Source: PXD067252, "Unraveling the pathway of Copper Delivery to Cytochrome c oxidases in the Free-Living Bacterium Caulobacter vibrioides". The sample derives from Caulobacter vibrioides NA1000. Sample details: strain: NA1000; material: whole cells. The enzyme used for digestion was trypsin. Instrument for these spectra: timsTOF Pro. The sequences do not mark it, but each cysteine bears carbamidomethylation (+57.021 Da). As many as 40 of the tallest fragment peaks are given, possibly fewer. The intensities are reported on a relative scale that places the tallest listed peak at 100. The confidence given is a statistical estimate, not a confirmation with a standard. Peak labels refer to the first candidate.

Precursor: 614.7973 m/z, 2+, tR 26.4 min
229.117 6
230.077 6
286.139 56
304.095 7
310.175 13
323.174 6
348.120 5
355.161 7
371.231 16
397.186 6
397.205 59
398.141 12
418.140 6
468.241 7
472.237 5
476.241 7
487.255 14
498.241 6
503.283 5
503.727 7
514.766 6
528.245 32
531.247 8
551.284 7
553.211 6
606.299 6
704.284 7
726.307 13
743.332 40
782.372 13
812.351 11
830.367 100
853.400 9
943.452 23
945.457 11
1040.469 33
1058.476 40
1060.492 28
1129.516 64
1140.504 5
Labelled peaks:
y2+ +YK: 310.175
y3+ +S: 397.205
y4+ +M: 528.245
y6+ +QS: 743.332
y7+ +S: 830.367
y8+ +L: 943.452
y9+ +D: 1058.476
y10+ +A: 1129.516
b3+ +VAD: 286.139
y6-NH3+: 726.307
y7-H2O+: 812.351
y9-H2O+: 1040.469
b5-H2O+: 468.241
internal DL: 229.117
Putative peptide: VADLSQSMSYK
ID confidence: 0.99
PTMs: none
Theoretical neutral mass: 1227.5805 Da
Precursor mass error: -0.4 ppm
Explained intensity: 69%
Protein match: Cyclohexanone monooxygenase (CCNA_02652, A0A0H3CB53)
Residues: 360-370
Organism: Caulobacter vibrioides